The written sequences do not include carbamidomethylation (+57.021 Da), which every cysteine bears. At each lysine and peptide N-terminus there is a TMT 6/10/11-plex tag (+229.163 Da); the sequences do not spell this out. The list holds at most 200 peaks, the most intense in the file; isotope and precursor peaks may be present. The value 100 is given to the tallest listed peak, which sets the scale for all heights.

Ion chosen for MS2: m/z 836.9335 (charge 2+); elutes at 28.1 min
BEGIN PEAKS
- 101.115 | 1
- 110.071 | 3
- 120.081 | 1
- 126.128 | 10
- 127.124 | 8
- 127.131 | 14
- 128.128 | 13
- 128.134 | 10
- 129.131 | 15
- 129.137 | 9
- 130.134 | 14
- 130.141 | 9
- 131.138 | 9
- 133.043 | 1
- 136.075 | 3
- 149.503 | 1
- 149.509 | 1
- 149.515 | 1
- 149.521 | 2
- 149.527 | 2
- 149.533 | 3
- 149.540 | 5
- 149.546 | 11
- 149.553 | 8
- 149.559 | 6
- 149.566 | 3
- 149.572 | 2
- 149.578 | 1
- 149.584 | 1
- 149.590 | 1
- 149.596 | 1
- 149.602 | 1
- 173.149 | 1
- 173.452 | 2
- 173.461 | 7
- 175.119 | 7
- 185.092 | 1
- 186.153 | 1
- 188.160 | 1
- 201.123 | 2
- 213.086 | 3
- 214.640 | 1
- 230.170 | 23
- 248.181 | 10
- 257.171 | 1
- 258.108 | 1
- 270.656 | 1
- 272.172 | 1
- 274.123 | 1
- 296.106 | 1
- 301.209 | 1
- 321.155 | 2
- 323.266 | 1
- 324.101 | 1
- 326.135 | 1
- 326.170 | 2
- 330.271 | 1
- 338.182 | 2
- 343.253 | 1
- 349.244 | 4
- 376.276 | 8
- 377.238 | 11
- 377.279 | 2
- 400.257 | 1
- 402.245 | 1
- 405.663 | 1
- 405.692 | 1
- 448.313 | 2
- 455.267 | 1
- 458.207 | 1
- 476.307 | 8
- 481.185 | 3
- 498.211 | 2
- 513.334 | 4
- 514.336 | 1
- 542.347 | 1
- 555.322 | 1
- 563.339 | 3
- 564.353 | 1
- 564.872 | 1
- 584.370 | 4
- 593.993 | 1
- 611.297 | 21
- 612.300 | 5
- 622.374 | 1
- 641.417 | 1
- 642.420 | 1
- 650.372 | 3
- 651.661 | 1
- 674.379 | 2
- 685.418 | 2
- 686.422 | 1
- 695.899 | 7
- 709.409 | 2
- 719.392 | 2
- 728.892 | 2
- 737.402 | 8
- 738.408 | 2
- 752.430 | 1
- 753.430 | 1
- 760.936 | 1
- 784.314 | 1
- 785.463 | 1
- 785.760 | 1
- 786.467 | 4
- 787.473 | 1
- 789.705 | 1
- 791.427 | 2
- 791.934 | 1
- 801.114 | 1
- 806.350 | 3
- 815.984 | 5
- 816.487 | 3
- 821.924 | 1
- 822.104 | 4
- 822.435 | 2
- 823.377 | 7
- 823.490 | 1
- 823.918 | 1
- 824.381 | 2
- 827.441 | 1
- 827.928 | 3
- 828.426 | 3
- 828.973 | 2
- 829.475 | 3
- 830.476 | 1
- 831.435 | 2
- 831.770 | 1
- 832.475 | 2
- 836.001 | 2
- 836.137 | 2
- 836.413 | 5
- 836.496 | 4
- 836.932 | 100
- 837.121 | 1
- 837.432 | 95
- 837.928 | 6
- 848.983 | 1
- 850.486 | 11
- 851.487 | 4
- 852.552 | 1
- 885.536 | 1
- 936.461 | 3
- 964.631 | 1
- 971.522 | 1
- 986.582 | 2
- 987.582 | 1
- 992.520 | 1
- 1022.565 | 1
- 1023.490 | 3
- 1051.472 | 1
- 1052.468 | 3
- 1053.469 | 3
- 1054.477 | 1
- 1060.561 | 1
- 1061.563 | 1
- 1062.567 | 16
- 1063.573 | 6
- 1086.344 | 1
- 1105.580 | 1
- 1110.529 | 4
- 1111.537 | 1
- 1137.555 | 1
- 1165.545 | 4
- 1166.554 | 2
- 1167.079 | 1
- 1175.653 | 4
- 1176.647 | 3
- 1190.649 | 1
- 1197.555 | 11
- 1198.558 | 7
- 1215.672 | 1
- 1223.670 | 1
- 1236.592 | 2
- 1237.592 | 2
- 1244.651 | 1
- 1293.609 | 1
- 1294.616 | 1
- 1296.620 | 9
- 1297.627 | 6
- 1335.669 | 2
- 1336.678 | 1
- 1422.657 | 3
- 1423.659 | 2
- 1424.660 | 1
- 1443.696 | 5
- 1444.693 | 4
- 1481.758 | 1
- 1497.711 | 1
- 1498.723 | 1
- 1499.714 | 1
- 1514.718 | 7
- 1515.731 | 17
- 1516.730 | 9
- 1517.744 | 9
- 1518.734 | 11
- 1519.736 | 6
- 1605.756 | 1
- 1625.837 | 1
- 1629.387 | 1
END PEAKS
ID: FVSSSLPDICYR
How sure: confident
Modifications: only the fixed ones
Chemical formula: C72[13C]4H118N17[15N]O22S
Monoisotopic mass: 1671.8493 Da
Mass error: +1.9 ppm
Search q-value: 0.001
Precursor neutral mass: 1671.852 Da
Specificity: one end was not made by the enzyme
Stretches of unproven order: P7-D8
Fragment assignments:
mz,ion
175.119,y1
338.182,y2
498.211,y3
611.297,y4
823.377,y6
936.461,y7
1023.490,y8
1110.529,y9
1197.555,y10
1296.620,y11
377.238,b1
476.307,b2
563.339,b3
650.372,b4
737.402,b5
850.486,b6
1062.567,b8
1175.653,b9
321.155,y2-17
481.185,y3-17
806.350,y6-17
719.392,b5-18
832.475,b6-18
349.244,a1
448.313,a2
622.374,a4
709.409,a5
827.928,parent-18(2+)
828.426,parent-17(2+)
836.932,parent(2+)
185.092,internal PD-28
201.123,internal SL
213.086,internal PD
274.123,internal IC
296.106,internal CY-28
324.101,internal CY
326.170,internal LPD
120.081,imm F
133.043,imm C(cam)
136.075,imm Y
230.170,tag ion
126.128,reporter
127.124,reporter
127.131,reporter
128.128,reporter
128.134,reporter
129.131,reporter
129.137,reporter
130.134,reporter
130.141,reporter
131.138,reporter
612.300,y4 M+1
738.408,b5 M+1
824.381,y6 M+1
837.432,parent(2+) M+1
837.928,parent(2+) M+2
851.487,b6 M+1
1063.573,b8 M+1
1111.537,y9 M+1
1176.647,b9 M+1
1198.558,y10 M+1
1297.627,y11 M+1

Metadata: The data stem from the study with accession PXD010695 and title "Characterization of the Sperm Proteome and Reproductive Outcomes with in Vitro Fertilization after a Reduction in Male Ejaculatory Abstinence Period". The sample is from Homo sapiens. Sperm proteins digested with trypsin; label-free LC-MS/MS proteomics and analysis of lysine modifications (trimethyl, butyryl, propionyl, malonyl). The sample: material: sperm from semen; clinical group: normal. The digestion used trypsin. Instrument = Orbitrap Fusion; fragmentation = HCD.